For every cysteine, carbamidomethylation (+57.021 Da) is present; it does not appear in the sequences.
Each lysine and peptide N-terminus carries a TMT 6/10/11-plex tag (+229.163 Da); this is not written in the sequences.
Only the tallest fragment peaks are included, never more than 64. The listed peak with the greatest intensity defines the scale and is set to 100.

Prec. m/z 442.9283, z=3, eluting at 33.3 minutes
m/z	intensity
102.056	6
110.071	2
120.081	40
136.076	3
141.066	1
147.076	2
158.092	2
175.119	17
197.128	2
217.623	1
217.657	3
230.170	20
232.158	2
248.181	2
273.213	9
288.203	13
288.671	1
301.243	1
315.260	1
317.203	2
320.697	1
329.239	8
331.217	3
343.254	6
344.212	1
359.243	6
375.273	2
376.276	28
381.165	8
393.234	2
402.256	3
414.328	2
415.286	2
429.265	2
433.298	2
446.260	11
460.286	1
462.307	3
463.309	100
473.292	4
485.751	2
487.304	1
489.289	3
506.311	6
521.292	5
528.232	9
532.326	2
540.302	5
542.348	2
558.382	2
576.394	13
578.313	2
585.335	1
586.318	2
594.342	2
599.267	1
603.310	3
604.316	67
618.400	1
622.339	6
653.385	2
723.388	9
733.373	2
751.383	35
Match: TASDFISK
Posterior probability: 0.99
Explained intensity: 64%
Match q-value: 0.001
Measured neutral mass: 1325.763 Da
Peak labels:
120.08,Imm-F
230.17,cleaved tag
232.16,y2++
331.22,b1+
376.28,y1+
402.26,b2+
463.31,y2+
489.29,b3+
558.38,y3-H2O+
576.39,y3+
604.32,b4+
723.39,a5+
733.37,b5-H2O+
751.38,b5+

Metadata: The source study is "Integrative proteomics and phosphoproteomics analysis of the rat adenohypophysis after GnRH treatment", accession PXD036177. The sample comes from Rattus norvegicus. For digestion, trypsin was used. Setup: Q Exactive HF, HCD.